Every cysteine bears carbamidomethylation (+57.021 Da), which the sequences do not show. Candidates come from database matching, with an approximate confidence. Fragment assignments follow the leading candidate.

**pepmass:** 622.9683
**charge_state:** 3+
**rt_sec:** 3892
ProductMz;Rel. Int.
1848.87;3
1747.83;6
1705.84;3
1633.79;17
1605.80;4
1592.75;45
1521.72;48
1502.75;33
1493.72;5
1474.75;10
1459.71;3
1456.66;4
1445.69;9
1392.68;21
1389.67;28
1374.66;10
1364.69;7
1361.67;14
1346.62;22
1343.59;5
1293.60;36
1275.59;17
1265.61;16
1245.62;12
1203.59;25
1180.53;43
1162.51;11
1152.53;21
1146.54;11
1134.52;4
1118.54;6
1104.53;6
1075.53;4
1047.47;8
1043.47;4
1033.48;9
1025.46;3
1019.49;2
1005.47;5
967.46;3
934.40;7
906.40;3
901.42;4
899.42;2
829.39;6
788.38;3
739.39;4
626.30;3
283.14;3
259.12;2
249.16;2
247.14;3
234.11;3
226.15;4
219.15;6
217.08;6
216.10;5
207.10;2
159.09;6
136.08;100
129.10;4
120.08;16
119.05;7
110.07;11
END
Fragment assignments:
234.11: y(2)
829.39: b(7)
1075.53: b(9)
1203.59: b(10)
1389.67: b(11)
1502.75: b(12)
1633.79: b(13)
1747.83: b(14)
216.10: y(2)-H2O
217.08: y(2)-NH3
1361.67: a(11)
1474.75: a(12)
1605.80: a(13)
120.08: immonium F
159.09: immonium W
Sequences that fit:
1) DSRRAQDFVQWLMNT (99%)
Modified residues: none; Molecular formula: C80H123N25O25S; Bond coverage: 7 of 14; Order not fixed by the main ion series: D1-D7, F8-V9

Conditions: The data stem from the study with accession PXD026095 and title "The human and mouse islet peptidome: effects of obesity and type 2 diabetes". The study's record names Homo sapiens and Mus musculus. Peptides analyzed as is, no protease digest. Acquisition was done on Q Exactive.